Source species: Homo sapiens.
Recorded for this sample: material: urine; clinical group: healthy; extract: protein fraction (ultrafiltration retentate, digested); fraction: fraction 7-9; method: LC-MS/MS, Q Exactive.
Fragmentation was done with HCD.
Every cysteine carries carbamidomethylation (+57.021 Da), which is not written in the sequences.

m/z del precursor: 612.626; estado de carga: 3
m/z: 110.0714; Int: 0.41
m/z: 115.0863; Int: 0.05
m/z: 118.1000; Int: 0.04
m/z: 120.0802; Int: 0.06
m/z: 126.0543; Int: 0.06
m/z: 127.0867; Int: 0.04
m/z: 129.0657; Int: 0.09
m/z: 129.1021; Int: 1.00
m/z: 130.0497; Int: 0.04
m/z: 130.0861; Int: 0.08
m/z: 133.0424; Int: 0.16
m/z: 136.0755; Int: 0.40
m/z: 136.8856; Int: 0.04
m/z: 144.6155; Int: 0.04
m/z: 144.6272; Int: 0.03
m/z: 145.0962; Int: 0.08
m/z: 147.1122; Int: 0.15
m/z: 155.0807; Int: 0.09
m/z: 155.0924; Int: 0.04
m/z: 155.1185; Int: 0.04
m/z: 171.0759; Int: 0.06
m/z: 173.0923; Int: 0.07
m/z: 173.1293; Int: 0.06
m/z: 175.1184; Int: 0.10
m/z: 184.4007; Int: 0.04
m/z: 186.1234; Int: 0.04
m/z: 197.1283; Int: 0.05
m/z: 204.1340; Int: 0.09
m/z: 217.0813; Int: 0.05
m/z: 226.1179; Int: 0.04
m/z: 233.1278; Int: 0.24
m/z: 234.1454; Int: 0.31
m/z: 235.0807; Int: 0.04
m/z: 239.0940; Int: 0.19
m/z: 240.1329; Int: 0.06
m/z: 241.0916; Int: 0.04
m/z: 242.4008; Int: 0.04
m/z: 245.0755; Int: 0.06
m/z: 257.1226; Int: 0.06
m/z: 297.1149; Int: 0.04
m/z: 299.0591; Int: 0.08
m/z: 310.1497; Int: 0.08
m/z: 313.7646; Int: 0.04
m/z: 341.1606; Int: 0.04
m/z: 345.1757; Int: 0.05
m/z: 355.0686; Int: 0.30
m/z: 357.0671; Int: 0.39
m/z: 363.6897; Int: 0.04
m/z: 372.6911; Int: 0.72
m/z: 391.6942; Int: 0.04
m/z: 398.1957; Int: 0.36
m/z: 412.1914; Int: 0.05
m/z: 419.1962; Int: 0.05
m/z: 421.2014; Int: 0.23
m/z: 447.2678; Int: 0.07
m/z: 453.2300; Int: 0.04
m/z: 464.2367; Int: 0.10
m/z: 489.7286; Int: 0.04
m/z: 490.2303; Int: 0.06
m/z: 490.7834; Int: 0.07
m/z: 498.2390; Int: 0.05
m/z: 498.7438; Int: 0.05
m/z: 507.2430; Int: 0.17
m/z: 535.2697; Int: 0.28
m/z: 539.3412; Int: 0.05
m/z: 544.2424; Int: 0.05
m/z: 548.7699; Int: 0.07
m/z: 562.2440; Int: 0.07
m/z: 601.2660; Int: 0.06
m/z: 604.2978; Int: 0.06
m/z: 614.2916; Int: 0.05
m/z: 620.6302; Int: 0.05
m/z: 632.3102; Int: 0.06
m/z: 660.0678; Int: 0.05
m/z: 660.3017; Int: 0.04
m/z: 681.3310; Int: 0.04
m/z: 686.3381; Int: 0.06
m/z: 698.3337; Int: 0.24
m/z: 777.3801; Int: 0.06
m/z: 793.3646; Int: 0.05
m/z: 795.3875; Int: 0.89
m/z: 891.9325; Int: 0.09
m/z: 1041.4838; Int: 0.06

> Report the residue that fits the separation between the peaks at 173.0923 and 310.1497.
Gap: 137.0574 | Match: histidine (H) | Residue mass: 137.0589

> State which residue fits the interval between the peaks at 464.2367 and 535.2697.
A gap of 71.0330 fits alanine (A), residue mass 71.0371.

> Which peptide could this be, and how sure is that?
ATHQKDCSLPYATESK
Certainty: firm, 99%

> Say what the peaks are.
110.07: imm(H), 129.10: y1-H2O, 130.09: y1-NH3, 133.04: imm(C(cam)), 136.08: imm(Y), 145.10: a2, 147.11: y1, 155.08: b2-H2O, 173.09: b2, 234.15: y2, 310.15: b3, 341.16: y6-NH3^2, 345.18: y3-H2O, 398.20: y7^2, 464.24: y4, 535.27: y5, 681.33: b6, 698.33: y6, 777.38: y7-H2O, 793.36: b14-NH3^2, 795.39: y7, 1041.48: b9

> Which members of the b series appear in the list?
b2, b3, b6 and b9.